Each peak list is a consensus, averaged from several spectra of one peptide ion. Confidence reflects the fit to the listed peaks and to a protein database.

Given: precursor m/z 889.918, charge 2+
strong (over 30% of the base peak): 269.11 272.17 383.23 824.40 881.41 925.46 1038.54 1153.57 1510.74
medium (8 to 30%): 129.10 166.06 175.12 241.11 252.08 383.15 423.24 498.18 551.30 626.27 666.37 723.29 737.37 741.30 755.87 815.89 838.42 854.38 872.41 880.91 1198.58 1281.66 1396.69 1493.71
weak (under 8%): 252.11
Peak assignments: 175.12 y(1); 423.24 y(3); 551.30 y(4); 737.37 y(5); 838.42 y(6); 925.46 y(7); 1038.54 y(8); 1153.57 y(9); 1281.66 y(10); 1396.69 y(11); 1510.74 y(12); 755.87 y(12)++; 824.40 y(13)++; 269.11 b(2); 383.15 b(3); 498.18 b(4); 626.27 b(5); 741.30 b(6); 854.38 b(7); 1493.71 y(12)-NH3; 815.89 y(13)-NH3++; 723.29 b(6)-H2O; 241.11 a(2); 880.91 parent-H2O++; 881.41 parent-NH3++; 252.11 HN internal
Top hit: MHNDKDLSTWQTFR, 99%
Modified residues: none; Monoisotopic mass: 1777.8206 Da; Bond coverage: 12 of 13; Stretches of unproven order: T12-F13

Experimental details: Sample source (organism): Escherichia coli. The experiment used HCD for fragmentation.